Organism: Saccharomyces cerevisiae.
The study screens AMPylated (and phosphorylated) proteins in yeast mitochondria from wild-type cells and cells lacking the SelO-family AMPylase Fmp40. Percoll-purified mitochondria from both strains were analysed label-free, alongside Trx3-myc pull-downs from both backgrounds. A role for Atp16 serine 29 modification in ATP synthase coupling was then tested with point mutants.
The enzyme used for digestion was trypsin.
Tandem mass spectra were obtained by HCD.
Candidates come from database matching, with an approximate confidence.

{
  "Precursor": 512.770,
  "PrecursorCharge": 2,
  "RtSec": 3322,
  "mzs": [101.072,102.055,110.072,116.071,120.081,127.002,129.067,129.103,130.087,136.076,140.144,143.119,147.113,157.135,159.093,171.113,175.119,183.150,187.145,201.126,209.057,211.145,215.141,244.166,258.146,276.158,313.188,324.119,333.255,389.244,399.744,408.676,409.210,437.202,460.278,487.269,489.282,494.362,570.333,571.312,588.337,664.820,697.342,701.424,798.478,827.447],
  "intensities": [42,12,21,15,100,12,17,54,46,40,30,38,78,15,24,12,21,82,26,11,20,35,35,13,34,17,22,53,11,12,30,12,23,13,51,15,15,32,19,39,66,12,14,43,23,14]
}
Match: (pyro)-QDPIQALEK
Chance of being right: 0.99
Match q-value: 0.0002
Protein: Small ribosomal subunit protein uS7m (RSM7, P47150)
Position in protein: 147-155
Taxon: Saccharomyces cerevisiae
Fragment assignments: y1 = 147.11, y5 = 588.34, y1-H2O = 129.10, b3 = 324.12, y4 = 460.28, y1-NH3 = 130.09, y6 = 701.42, imm Q = 101.07, y5-NH3 = 571.31, y2-H2O = 258.15, y7++ = 399.74, a4 = 409.21, y7 = 798.48, IQA internal = 313.19, b2-H2O = 209.06, y5-H2O = 570.33, y2 = 276.16, b4 = 437.20, y3 = 389.24, imm E = 102.06